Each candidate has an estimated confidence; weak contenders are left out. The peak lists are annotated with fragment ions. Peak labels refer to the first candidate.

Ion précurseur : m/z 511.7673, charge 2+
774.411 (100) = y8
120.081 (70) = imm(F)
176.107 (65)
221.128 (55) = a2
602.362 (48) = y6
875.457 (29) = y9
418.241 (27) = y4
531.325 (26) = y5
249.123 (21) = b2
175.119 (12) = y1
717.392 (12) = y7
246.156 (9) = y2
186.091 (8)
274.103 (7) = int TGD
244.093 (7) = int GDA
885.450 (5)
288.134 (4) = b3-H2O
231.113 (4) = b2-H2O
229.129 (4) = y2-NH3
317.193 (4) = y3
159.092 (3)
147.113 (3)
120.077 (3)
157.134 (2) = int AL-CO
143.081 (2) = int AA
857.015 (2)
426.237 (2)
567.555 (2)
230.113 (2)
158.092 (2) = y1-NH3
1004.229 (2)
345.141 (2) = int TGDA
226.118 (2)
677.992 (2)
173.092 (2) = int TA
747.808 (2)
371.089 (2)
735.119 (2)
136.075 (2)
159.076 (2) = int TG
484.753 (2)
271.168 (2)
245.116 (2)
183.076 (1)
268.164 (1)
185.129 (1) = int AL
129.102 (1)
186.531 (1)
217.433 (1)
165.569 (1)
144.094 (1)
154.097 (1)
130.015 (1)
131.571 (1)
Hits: {"FTGDALTAAR": 0.99}
Chemical formula: C44H71N13O15
Calculated monoisotopic mass: 1021.5193 Da
Share of listed intensity explained: 78%
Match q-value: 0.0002
From protein: Heat-shock protein Hsp70 (THSYN_18600, A0A2K8UBF4)
Measured neutral mass: 1021.520 Da

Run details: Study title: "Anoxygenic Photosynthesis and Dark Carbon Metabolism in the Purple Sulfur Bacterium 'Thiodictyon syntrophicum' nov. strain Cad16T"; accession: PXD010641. Sample origin: Candidatus Thiodictyon syntrophicum str. Cad16. Sample details: strain: Cad16T; genome: GCA_002813775.1; material: cells from in situ dialysis bag culture; medium: autotrophic Pfennig's medium II; setting: Lake Cadagno chemocline, in situ. The proteins were cleaved with trypsin. Spectra were recorded on Q Exactive using HCD fragmentation.